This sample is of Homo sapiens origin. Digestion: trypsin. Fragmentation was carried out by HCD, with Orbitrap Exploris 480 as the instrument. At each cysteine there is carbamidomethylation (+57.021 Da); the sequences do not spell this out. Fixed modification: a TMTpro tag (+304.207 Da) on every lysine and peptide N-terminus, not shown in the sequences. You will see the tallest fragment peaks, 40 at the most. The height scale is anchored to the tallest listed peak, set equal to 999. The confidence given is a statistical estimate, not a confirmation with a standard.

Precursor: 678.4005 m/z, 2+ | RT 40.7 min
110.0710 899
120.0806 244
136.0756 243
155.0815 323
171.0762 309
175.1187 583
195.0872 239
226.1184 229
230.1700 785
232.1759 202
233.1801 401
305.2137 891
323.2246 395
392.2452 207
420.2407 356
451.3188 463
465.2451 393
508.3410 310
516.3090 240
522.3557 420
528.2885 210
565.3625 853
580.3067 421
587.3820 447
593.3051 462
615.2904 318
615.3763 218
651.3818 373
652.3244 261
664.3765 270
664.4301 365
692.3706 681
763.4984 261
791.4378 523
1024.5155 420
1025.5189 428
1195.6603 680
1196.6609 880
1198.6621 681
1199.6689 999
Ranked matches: {"CQVVGGK": "99%"}
PTMs: only the fixed ones; Precursor error: -1.7 ppm; Bond coverage: 6 of 6; Protein: IgGFc-binding protein (FCGBP, Q9Y6R7); Species: Homo sapiens; Measured neutral mass: 1354.786 Da
Annotation:
110.0710 899 ?
120.0806 244 ?
136.0756 243 ?
155.0815 323 ?
171.0762 309 ?
175.1187 583 ?
195.0872 239 ?
226.1184 229 ?
230.1700 785 ?
232.1759 202 ?
233.1801 401 ?
305.2137 891 tag ion
323.2246 395 ?
392.2452 207 ?
420.2407 356 ?
451.3188 463 y(1)
465.2451 393 b(1)
508.3410 310 y(2)
516.3090 240 ?
522.3557 420 ?
528.2885 210 ?
565.3625 853 y(3)
580.3067 421 ?
587.3820 447 ?
593.3051 462 b(2)
615.2904 318 ?
615.3763 218 ?
651.3818 373 ?
652.3244 261 ?
664.3765 270 a(3)
664.4301 365 y(4)
692.3706 681 b(3)
763.4984 261 y(5)
791.4378 523 b(4)
1024.5155 420 ?
1025.5189 428 ?
1195.6603 680 ?
1196.6609 880 ?
1198.6621 681 ?
1199.6689 999 ?